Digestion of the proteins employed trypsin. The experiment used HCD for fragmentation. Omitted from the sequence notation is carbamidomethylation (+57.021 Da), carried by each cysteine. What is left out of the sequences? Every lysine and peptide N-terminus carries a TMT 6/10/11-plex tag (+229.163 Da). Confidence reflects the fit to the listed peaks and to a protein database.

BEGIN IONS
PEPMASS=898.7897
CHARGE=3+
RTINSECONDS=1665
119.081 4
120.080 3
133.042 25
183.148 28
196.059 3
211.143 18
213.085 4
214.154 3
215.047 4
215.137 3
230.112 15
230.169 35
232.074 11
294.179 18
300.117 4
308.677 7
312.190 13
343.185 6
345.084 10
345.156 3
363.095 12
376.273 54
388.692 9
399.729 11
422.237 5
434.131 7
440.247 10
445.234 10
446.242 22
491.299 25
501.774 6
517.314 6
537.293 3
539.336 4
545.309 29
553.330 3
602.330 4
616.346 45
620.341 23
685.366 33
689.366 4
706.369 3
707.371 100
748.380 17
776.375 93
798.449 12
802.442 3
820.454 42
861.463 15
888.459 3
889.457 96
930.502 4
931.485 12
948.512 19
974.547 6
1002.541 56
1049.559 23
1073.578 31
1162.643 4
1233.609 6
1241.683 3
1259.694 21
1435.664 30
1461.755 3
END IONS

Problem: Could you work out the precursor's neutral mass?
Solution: From (m/z − 1.00728) × 3 we get 2693.347 Da.

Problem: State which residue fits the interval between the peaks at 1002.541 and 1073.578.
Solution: For a gap of 71.037, the match is alanine (A), with residue mass 71.037.

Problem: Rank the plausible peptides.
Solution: SEVACLLACSDPLTQISEDK (very high)

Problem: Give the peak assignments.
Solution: 133.042 imm C(cam), 183.148 int(PL-CO), 211.143 int(PL), 213.085 int(DP), 215.137 int(LT), 230.112 int(TQ), 230.169 cleaved tag, 232.074 int(AC), 294.179 int(PLT-H2O), 300.117 int(SDP), 312.190 int(PLT), 345.084 int(CSD-H2O), 345.156 int(ACL), 363.095 int(CSD), 376.273 y1+, 434.131 int(ACSD), 440.247 int(PLTQ), 446.242 b2+, 491.299 y2+, 517.314 a3+, 545.309 b3+, 553.330 int(PLTQI), 602.330 y3-H2O+, 616.346 b4+, 620.341 y3+, 689.366 y4-H2O+, 707.371 y4+, 748.380 a5+, 776.375 b5+, 802.442 y5-H2O+, 820.454 y5+, 861.463 a6+, 889.457 b6+, 930.502 y6-H2O+, 931.485 y6-NH3+, 948.512 y6+, 974.547 a7+, 1002.541 b7+, 1049.559 y7+, 1073.578 b8+, 1162.643 y8+, 1233.609 b9+, 1241.683 y9-H2O+, 1259.694 y9+, 1435.664 b11+, 1461.755 y11+

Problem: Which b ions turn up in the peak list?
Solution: b2, b3, b4, b5, b6, b7, b8, b9 and b11.